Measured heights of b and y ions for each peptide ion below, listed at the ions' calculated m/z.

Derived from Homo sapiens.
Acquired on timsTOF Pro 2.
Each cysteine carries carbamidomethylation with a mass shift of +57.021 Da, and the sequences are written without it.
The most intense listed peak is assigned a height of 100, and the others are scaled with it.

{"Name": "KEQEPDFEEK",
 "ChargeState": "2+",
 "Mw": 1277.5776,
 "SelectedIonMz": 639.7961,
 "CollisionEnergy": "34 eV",
 "data": [[764.346, 100, "y6"], [515.246, 96, "b4"], [386.203, 78, "b3"], [552.266, 71, "y4"], [405.198, 68, "y3"], [1003.437, 64, "b8"], [612.299, 50, "b5"], [1021.447, 49, "y8"], [1150.490, 48, "y9"]]}

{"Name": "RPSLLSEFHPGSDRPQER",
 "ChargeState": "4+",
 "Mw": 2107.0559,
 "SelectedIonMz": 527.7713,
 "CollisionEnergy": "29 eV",
 "data": [[521.257, 100, "y9^2"], [783.436, 60, "b7"], [663.321, 40, "y11^2"], [343.191, 39, "y5^2"], [589.787, 30, "y10^2"], [534.285, 27, "b9^2"], [432.220, 23, "y3"], [472.731, 23, "y8^2"], [567.361, 21, "b5"], [582.812, 19, "b10^2"], [454.277, 18, "b4"], [685.374, 18, "y5"], [712.352, 18, "b13^2"], [654.393, 17, "b6"], [927.958, 16, "y16^2"], [529.273, 16, "y4"], [930.504, 16, "b8"], [771.358, 14, "y13^2"], [341.193, 2, "b3"]]}

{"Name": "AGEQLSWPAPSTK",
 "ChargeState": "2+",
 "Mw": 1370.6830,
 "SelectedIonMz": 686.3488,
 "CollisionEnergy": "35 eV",
 "data": [[986.531, 100, "y9"], [499.251, 95, "b5"], [873.446, 74, "y8"], [432.245, 66, "y4"], [786.414, 60, "y7"], [335.193, 58, "y3"], [600.335, 57, "y6"], [586.283, 54, "b6"], [503.282, 24, "y5"]]}

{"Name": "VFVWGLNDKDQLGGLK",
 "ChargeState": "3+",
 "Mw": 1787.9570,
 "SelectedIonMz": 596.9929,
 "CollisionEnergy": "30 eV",
 "data": [[771.917, 100, "y14^2"], [722.383, 83, "y13^2"], [247.144, 66, "b2"], [845.452, 64, "y15^2"], [629.344, 52, "y12^2"], [532.292, 52, "b4"], [346.213, 50, "b3"], [544.291, 41, "y10^2"], [1087.574, 33, "y10"], [973.531, 25, "y9"], [487.324, 24, "y5"], [600.833, 10, "y11^2"]]}

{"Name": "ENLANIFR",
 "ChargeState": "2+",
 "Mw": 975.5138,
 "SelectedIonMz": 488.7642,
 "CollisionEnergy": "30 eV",
 "data": [[620.352, 100, "y5"], [733.436, 71, "y6"], [549.314, 48, "y4"], [428.214, 48, "b4"], [357.177, 47, "b3"], [322.187, 46, "y2"], [244.093, 43, "b2"], [542.257, 40, "b5"], [847.478, 28, "y7"], [435.271, 26, "y3"]]}

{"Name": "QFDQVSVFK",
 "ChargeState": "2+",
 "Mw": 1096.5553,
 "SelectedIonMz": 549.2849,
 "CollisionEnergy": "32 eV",
 "data": [[579.350, 100, "y5"], [480.282, 89, "y4"], [294.181, 71, "y2"], [707.409, 44, "y6"], [393.250, 32, "y3"], [822.436, 25, "y7"], [618.288, 19, "b5"], [391.161, 17, "b3"], [969.504, 12, "y8"], [951.457, 6, "b8"]]}

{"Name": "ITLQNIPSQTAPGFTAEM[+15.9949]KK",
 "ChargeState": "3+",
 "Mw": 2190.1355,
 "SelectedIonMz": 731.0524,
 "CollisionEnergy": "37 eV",
 "data": [[512.760, 100, "y9^2"], [683.409, 67, "b6"], [570.325, 50, "b5"], [870.439, 49, "y7"], [868.438, 47, "y16^2"], [1095.550, 41, "y10"], [927.460, 38, "y8"], [1024.513, 38, "y9"]]}

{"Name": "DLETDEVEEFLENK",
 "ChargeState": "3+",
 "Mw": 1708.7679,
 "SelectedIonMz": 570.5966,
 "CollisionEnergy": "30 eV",
 "data": [[454.722, 100, "y7^2"], [261.156, 85, "y2"], [568.777, 85, "y9^2"], [503.282, 75, "y4"], [574.235, 62, "b5"], [390.200, 57, "y6^2"], [459.209, 57, "b4"], [390.198, 53, "y3"], [703.278, 52, "b6"], [650.351, 51, "y5"], [802.346, 48, "b7"], [358.161, 46, "b3"], [908.436, 41, "y7"], [779.393, 38, "y6"], [1007.504, 34, "y8"]]}

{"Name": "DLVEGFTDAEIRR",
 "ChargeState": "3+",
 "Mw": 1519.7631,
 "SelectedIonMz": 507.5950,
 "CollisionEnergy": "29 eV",
 "data": [[532.778, 100, "y9^2"], [322.696, 79, "y5^2"], [646.833, 77, "y11^2"], [597.299, 51, "y10^2"], [328.187, 46, "b3"], [430.733, 41, "y7^2"], [229.118, 36, "b2"], [1064.548, 30, "y9"], [504.267, 14, "y8^2"], [644.384, 12, "y5"]]}

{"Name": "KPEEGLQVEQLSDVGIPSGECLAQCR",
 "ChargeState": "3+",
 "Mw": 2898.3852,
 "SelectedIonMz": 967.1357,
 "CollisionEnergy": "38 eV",
 "data": [[589.258, 100, "y10^2"], [807.360, 63, "y6"], [727.362, 45, "b13^2"], [776.896, 42, "b14^2"], [1177.509, 38, "y10"], [669.849, 38, "b12^2"], [626.333, 38, "b11^2"], [335.150, 36, "y2"], [805.407, 36, "b15^2"], [391.706, 35, "b7^2"], [534.245, 33, "y4"], [782.404, 33, "b7"], [910.475, 33, "b17^2"], [824.875, 30, "y15^2"], [674.311, 29, "y12^2"], [1010.515, 27, "b9"], [1251.658, 27, "b11"], [1047.023, 22, "b20^2"], [881.473, 21, "b8"], [861.949, 20, "b16^2"]]}

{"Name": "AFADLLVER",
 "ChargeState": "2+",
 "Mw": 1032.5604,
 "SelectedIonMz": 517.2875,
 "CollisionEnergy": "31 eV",
 "data": [[744.425, 100, "y6"], [815.462, 83, "y7"], [304.162, 63, "y2"], [629.398, 63, "y5"], [516.314, 55, "y4"], [219.113, 48, "b2"], [405.177, 25, "b4"]]}

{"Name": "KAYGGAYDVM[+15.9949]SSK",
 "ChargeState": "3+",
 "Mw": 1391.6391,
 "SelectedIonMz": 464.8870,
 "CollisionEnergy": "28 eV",
 "data": [[548.283, 100, "b6"], [567.281, 89, "y5"], [413.690, 75, "b8^2"], [682.308, 55, "y6"], [711.346, 52, "b7"], [420.224, 44, "b4"], [468.212, 34, "y4"], [826.373, 34, "b8"], [363.203, 27, "b3"], [477.246, 25, "b5"], [423.189, 4, "y7^2"]]}

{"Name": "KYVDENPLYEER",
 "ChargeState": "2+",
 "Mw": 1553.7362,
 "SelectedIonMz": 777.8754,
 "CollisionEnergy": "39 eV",
 "data": [[709.352, 100, "y5"], [304.162, 96, "y2"], [1164.517, 83, "y9"], [506.261, 76, "b4"], [920.447, 70, "y7"], [1122.547, 70, "b9"], [635.304, 66, "b5"], [806.404, 65, "y6"], [596.267, 58, "y4"], [292.166, 56, "b2"], [959.483, 48, "b8"], [749.346, 42, "b6"], [1049.490, 40, "y8"], [1263.585, 34, "y10"], [1426.649, 30, "y11"]]}